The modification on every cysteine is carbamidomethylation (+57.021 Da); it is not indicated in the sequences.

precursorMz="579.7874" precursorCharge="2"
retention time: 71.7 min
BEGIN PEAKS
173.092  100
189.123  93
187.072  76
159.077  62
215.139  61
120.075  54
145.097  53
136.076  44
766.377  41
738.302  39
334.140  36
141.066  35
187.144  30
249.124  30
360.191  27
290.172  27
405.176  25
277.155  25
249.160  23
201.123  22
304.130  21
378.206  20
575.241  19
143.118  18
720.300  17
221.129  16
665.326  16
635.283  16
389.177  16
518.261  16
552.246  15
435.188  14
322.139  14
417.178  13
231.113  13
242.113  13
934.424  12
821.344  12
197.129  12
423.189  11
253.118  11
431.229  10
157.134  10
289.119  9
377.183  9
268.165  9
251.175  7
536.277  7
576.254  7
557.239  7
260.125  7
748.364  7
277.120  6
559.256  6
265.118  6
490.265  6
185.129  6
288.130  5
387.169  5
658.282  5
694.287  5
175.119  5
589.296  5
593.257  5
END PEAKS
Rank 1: GEFTGTYITAV
Confidence: 0.99
Calculated mass: 1157.5605 Da
Error: -0.2 ppm
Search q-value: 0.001
Species: Gallus gallus
Peptide ends: one end was not made by the enzyme
Order taken from the database: G1-E2, G5-T6, Y7-I8, A10-V11
Ions assigned: 189.123 (y2); 290.172 (y3); 187.072 (b2); 334.140 (b3); 435.188 (b4); 593.257 (b6); 417.178 (b4-H2O); 575.241 (b6-H2O); 159.077 (a2); 242.113 (internal-TGT-H2O); 260.125 (internal-TGT); 304.130 (internal-GTY-H2O); 322.139 (internal-GTY); 360.191 (internal-TYI-H2O); 378.206 (internal-TYI); 423.189 (internal-TGTY); 136.076 (imm. Y)

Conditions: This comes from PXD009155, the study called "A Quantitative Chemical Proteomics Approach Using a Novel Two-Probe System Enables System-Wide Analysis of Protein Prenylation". Species listed for the study: Homo sapiens and Mus musculus. Protease used: trypsin. Mass spectrometer used: Q Exactive.